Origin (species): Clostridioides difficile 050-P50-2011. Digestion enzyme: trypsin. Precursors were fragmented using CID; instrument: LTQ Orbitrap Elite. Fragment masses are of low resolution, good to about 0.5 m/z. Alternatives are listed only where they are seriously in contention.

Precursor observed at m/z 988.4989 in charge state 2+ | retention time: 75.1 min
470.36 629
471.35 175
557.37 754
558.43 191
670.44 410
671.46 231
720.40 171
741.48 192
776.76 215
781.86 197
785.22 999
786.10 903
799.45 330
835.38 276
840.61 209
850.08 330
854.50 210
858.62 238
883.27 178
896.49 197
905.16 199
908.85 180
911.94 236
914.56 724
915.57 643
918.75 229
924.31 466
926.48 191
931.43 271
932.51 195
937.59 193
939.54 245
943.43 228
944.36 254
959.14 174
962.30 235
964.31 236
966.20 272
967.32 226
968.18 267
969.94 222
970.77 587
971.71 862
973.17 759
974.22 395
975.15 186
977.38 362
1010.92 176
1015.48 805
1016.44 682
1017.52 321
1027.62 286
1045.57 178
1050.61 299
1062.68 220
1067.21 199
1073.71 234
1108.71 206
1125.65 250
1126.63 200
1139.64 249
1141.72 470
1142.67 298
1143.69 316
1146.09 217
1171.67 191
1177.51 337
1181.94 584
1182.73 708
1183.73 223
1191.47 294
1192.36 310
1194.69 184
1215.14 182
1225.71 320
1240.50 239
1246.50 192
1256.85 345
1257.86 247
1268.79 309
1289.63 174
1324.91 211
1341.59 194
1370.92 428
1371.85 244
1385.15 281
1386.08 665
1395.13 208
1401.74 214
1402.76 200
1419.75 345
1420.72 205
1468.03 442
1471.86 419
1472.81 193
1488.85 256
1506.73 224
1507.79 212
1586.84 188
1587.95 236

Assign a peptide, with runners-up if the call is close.
FLEDTNDNLDELSPLIK (99%)

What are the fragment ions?
557.37 [y5], 914.56 [y8], 470.36 [y4], 1141.72 [y10], 1370.92 [y12], 1471.86 [y13], 670.44 [y6], 1419.75 [b12], 1256.85 [y11], 1177.51 [b10], 799.45 [y7], 1142.67 [y10 M+1], 1027.62 [y9], 835.38 [b7], 931.43 [b8-H2O], 1257.86 [y11 M+1], 1371.85 [y12 M+1], 858.62 [y15++], 671.46 [y6 M+1], 1506.73 [b13], 1062.68 [b9], 1401.74 [b12-H2O], 1507.79 [b13 M+1], 1420.72 [b12 M+1], 1402.76 [b12-H2O M+1], 932.51 [b8-H2O M+1], 1472.81 [y13 M+1], 558.43 [y5 M+1], 1586.84 [y14], 1045.57 [b9-NH3], 471.35 [y4 M+1], 1289.63 [b11-NH3], 720.40 [b6]

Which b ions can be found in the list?
b6, b7, b9, b10, b12 and b13.

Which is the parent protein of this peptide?
YhgE/Pip domain-containing protein (KRQ00_002799, A0A9P3YSC2), residues 279 to 295; it is shared, with other genes numbering 4.

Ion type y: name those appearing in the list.
y4, y5, y6, y7, y8, y9, y10, y11, y12, y13, y14 and y15.